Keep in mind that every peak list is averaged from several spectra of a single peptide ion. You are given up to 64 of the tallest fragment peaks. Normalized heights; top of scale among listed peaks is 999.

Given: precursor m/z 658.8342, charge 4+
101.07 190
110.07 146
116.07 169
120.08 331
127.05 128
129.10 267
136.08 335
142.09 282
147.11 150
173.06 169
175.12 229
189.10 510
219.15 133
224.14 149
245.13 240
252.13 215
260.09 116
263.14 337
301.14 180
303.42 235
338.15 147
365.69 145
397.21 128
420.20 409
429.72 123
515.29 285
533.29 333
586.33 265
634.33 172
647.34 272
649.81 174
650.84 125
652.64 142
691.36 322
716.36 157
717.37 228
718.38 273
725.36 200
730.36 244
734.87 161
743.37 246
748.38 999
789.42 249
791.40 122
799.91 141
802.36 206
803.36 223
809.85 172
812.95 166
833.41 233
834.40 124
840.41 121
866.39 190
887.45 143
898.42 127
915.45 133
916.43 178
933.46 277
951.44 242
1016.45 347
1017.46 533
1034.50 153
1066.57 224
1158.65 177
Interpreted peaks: 101.07 = immonium Q, 110.07 = immonium H, 120.08 = immonium F, 173.06 = b2, 175.12 = y1, 260.09 = b3, 365.69 = y7-H2O²⁺, 420.20 = y3, 429.72 = y8-H2O²⁺, 533.29 = y4, 634.33 = y5, 691.36 = y6, 716.36 = y14-H2O²⁺, 725.36 = y14²⁺, 730.36 = y7-H2O, 734.87 = b14-NH3²⁺, 743.37 = b14²⁺, 748.38 = y7, 791.40 = b15-NH3²⁺, 799.91 = b15²⁺, 915.45 = y9-H2O, 916.43 = y9-NH3, 933.46 = y9, 1034.50 = y10
Proposed peptide: GDSPVTFHKLTTSNLTGQGGTINMR (near certain, 99%)
Theoretical neutral mass: 2631.3075 Da | Bond coverage: 12 of 24 | Order not fixed by the main ion series: G1-D2, P4-T11, T12-N14, G17-Q18, N23-M24

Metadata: In terms of species, the sample is from Escherichia coli. Tandem mass spectra were obtained by HCD.